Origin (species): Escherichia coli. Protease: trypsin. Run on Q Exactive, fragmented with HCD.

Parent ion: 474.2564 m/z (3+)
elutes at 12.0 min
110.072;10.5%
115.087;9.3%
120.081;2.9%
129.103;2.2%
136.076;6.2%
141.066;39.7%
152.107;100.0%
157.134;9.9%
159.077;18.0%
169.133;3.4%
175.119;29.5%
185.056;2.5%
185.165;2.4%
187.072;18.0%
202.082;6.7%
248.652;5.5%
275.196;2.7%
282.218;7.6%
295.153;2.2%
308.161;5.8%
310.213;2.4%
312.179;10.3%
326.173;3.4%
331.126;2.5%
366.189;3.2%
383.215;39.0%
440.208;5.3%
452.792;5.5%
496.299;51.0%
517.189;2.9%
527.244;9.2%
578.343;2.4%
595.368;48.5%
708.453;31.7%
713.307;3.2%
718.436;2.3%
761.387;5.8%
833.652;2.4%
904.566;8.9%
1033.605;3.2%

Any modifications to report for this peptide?
Yes, list crotonylation on K6.

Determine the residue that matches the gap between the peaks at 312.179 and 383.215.
The gap equals 71.036 and corresponds to alanine (A), which has a residue mass of 71.037.

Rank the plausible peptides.
ADSNEK(cr)IVIAHR, probability 90%

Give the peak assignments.
* 175.12 = y1
* 312.18 = y2
* 383.22 = y3
* 496.30 = y4
* 248.65 = y4++
* 595.37 = y5
* 708.45 = y6
* 904.57 = y7
* 452.79 = y7++
* 187.07 = b2
* 517.19 = b5
* 713.31 = b6
* 295.15 = y2-NH3
* 366.19 = y3-NH3
* 578.34 = y5-NH3
* 159.08 = a2
* 202.08 = internal SN
* 282.22 = internal K(cr)I-CO
* 308.16 = internal EK(cr)-H2O
* 310.21 = internal K(cr)I
* 326.17 = internal EK(cr)
* 331.13 = internal SNE
* 527.24 = internal SNEK(cr)
* 110.07 = imm. H

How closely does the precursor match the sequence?
Theoretical m/z 474.2563; mass error +0.2 ppm.

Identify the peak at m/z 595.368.
m/z 595.368 is assigned as y5, that is, the last 5 residues (VIAHR), charge 1+.